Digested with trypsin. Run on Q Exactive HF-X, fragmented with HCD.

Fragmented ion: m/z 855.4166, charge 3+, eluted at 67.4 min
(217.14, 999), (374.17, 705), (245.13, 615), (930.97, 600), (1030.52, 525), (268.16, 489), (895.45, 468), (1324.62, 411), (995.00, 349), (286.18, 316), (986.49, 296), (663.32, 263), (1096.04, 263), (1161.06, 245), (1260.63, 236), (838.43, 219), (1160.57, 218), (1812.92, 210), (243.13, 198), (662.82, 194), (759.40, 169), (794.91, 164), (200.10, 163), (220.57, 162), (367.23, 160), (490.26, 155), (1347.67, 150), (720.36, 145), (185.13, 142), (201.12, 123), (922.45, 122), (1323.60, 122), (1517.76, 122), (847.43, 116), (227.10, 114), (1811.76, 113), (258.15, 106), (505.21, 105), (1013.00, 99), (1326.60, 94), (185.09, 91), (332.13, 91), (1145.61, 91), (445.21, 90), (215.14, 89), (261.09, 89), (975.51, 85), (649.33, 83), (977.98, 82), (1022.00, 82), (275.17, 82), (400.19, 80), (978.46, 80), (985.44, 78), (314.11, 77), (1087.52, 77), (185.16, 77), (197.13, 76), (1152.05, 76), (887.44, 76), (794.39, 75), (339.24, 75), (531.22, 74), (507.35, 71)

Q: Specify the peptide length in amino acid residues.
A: It has 24 residues.

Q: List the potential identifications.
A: MLEMAQANSAGISDAVSRLETNQK [almost certain, 99%]

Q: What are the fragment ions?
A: 217.14 is a2, 374.17 is b3, 245.13 is b2, 930.97 is y18 2+, 1030.52 is y20 2+, 895.45 is y17 2+, 995.00 is y19 2+, 986.49 is y19-NH3 2+, 1096.04 is y21 2+, 1260.63 is y11, 838.43 is y16 2+, 1160.57 is y22 2+, 243.13 is internal LE, 759.40 is y14 2+, 794.91 is y15 2+, 200.10 is internal AQ, 490.26 is y4, 1347.67 is y12, 201.12 is internal IS, 922.45 is y18-NH3 2+, 1517.76 is y14, 258.15 is y2-NH3, 505.21 is b4, 332.13 is internal EMA, 1145.61 is y10, 445.21 is internal LEMA, 215.14 is internal LE-CO, 261.09 is internal EM, 975.51 is y8, 1022.00 is y20-NH3 2+, 275.17 is y2, 314.11 is internal EMA-H2O, 1087.52 is y21-NH3 2+, 1152.05 is y22-NH3 2+

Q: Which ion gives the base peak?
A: Ion: a2. m/z: 217.14. Corresponds to the first 2 residues (ML), charge 1+, minus CO.

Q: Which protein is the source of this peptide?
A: Golgin subfamily A member 4 (GOLGA4, Q13439), residues 1003 to 1026.

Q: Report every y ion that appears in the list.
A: y2, y4, y8, y10, y11, y12, y14, y15, y16, y17, y18, y19, y20, y21 and y22.